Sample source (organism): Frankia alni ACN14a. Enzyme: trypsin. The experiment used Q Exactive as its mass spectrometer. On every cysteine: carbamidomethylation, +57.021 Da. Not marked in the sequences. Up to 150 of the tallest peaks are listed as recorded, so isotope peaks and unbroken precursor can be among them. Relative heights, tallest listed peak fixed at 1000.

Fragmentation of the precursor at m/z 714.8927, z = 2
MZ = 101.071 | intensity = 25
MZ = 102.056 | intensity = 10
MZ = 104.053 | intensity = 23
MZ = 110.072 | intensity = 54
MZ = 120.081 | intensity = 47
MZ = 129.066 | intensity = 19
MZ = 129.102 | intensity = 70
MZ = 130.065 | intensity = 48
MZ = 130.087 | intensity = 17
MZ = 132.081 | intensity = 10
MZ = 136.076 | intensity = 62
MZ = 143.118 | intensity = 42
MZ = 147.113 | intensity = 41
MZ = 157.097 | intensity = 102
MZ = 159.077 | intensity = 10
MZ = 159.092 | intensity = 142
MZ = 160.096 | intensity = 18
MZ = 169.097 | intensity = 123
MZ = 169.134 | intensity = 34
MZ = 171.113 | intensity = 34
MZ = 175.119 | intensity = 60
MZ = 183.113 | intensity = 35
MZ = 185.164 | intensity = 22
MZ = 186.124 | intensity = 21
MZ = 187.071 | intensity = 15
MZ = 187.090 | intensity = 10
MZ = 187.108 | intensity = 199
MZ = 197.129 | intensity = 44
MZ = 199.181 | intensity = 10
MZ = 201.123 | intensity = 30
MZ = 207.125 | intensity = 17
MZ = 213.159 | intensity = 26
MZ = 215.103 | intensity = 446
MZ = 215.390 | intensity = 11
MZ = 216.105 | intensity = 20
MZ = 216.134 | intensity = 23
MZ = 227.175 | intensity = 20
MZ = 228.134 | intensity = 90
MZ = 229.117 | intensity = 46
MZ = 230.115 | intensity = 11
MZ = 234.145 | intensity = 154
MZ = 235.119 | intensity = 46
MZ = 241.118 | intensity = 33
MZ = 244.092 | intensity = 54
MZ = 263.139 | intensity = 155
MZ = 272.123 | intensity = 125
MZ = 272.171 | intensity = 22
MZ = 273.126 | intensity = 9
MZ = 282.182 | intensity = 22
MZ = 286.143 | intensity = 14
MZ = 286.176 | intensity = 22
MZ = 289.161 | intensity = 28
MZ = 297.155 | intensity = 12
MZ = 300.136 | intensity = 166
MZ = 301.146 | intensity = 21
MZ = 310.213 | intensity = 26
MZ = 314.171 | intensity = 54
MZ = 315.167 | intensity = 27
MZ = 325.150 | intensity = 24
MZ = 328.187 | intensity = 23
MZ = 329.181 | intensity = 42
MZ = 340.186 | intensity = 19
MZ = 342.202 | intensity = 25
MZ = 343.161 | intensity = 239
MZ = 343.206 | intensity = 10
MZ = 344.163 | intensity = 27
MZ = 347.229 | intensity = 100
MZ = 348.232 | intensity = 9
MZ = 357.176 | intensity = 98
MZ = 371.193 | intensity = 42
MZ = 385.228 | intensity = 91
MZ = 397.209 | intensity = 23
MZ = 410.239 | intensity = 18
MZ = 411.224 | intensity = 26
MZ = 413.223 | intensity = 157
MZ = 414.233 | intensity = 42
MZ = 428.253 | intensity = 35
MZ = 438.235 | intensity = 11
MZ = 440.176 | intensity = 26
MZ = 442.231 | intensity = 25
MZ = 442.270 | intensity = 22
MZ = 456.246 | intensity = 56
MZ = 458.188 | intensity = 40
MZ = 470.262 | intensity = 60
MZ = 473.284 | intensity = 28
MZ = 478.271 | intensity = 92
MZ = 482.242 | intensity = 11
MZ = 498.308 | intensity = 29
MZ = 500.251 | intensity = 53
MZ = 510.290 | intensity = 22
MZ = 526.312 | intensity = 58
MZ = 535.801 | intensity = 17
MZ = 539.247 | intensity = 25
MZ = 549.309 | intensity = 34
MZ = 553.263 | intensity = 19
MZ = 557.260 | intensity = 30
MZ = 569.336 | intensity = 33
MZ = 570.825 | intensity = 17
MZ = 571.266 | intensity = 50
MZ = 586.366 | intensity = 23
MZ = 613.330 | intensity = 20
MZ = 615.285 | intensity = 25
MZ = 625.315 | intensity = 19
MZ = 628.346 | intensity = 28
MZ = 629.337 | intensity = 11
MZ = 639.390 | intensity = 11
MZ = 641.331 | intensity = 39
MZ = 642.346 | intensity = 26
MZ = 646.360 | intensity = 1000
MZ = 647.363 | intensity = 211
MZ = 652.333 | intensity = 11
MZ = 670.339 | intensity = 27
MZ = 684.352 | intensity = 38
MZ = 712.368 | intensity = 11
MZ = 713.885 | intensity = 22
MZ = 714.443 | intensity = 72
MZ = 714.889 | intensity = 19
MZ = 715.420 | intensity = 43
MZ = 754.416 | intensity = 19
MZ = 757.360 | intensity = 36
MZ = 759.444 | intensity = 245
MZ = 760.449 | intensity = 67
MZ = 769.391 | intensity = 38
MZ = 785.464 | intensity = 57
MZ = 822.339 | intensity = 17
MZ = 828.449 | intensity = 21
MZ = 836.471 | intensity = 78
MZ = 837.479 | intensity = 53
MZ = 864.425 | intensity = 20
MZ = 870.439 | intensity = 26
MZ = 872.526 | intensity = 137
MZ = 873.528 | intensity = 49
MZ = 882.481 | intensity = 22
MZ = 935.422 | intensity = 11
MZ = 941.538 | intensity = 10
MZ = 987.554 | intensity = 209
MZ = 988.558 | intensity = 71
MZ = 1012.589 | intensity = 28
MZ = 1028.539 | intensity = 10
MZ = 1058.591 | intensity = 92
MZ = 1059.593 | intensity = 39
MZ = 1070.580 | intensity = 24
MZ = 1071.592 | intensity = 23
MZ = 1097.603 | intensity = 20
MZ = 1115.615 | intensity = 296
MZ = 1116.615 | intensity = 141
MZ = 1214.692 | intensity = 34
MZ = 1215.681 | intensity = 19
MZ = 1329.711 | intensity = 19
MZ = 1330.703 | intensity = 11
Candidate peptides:
1. VDVGADLLPAMISK - 99%
Modified residues: none; Calculated monoisotopic mass: 1427.7694 Da; Error: +1.0 ppm; Protein match: ABC transporter, substrate-binding protein (FRAAL1556, Q0RQG3); Protein's organism: Frankia alni
Ion assignments:
646.360  y6
215.103  b2
1115.615  y11
759.444  y7
343.161  internal DVGA
647.363  y6 iso1
987.554  y9
187.108  a2
300.136  internal PAM
413.223  internal LPAM
234.145  y2
1116.615  y11 iso1
872.526  y8
272.123  internal DVG
169.097  internal PA
157.097  internal VG
347.229  y3
357.176  internal GADL
1058.591  y10
478.271  y4
228.134  internal VGA
988.558  y9 iso1
129.102  y1-H2O
760.449  y7 iso1
314.171  b3
244.092  internal GAD
500.251  internal PAMIS
873.528  y8 iso1
229.117  internal DL
371.193  b4
414.233  a5
147.113  y1
1059.593  y10 iso1
183.113  internal IS-H2O
428.253  y8-NH3++
1214.692  y12
549.309  y5
557.260  b6
201.123  internal IS
628.346  y6-H2O
670.339  b7
344.163  internal DVGA iso1
642.346  a7
442.231  b5
101.071  internal GA-CO
539.247  b6-H2O
342.202  internal DLL
104.053  M immonium
216.134  y2-H2O
282.182  internal LPA
286.176  a3
216.105  b2 iso1
1097.603  y11-H2O
227.175  internal LL
1329.711  y13
129.066  internal GA
714.889  precursor++
130.087  y1-NH3
187.071  internal AD
629.337  y6-NH3
652.333  b7-H2O
1330.703  y13 iso1
343.206  internal DLL iso1
199.181  internal LL-CO
159.077  internal AD-CO
273.126  internal DVG iso1
348.232  y3 iso1